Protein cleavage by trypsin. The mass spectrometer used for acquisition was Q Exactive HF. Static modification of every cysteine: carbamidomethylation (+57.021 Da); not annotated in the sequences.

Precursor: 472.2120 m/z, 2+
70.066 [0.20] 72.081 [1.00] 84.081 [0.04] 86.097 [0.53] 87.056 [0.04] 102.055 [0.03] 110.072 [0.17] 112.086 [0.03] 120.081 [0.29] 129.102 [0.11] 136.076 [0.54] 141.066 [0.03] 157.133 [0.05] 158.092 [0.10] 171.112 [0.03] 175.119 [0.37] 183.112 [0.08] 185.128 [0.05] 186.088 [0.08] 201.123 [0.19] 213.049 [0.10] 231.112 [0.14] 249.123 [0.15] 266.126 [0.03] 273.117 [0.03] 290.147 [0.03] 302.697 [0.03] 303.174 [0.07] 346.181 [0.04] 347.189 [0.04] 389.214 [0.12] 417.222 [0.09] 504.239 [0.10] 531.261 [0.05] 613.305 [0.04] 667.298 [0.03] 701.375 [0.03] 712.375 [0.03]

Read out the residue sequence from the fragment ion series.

The 2+ precursor ion, m/z 472.2120, has neutral mass 942.409 Da.

y series, reading in from the C-terminus, initial value water plus a proton (19.018):
y1 175.119: +156.101 = R
y2 290.147: +115.028 = D
y3 389.214: +99.067 = V
y4 504.239: +115.025 = D
y5 667.298: +163.059 = Y
MH+ exceeds the last y ion by 276.12, corresponding to possibly E + F

That gives [276.12 Da]YDVDR; these steps do not settle the rest.

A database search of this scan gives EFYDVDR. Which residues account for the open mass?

276.12 = EF (calculated 276.111)
Whole peptide: calculated 942.408 Da, measured 942.409.

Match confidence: 99%
Matched peaks:
72.081: imm(V)
102.055: a1
112.086: imm(R-17)
120.081: imm(F)
136.076: imm(Y)
158.092: y1-17
175.119: y1
249.123: a2
273.117: y2-17
290.147: y2
389.214: y3
504.239: y4
667.298: y5